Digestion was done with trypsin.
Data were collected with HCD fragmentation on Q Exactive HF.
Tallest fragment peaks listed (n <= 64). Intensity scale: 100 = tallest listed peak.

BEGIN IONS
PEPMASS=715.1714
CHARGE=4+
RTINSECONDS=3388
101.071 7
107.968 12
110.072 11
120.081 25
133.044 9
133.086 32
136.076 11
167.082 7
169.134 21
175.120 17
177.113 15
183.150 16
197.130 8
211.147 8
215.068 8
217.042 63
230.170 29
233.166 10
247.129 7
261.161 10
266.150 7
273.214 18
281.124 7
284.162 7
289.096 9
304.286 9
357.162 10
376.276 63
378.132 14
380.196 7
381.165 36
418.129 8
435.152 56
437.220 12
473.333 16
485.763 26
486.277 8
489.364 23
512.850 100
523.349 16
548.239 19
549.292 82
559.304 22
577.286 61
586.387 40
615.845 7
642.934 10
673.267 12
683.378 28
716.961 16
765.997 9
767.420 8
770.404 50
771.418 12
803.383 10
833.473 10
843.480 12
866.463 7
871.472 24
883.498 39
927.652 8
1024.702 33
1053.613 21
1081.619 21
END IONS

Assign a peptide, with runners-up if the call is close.
[+229.1629]-C[+47.9847]PVPELLGGPSVFIFPPK[+229.1629]PK[+229.1629]
Confidence: 0.90

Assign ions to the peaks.
F immonium 120.08; tag ion 230.17; internal PSV-H2O 266.15; internal PSV 284.16; y1+ 376.28; b1+ 381.17; y2+ 473.33; y5++ 512.85; a3+ 549.29; b3+ 577.29; y6++ 586.39; y7++ 642.93; y9++ 766.00; b5+ 803.38; y4+ 927.65; y5+ 1024.70

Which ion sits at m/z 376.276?
Peak at m/z 376.276, assigned y1+: the last residue (K), charge 1+.

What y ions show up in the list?
y1, y2, y4, y5, y6, y7 and y9.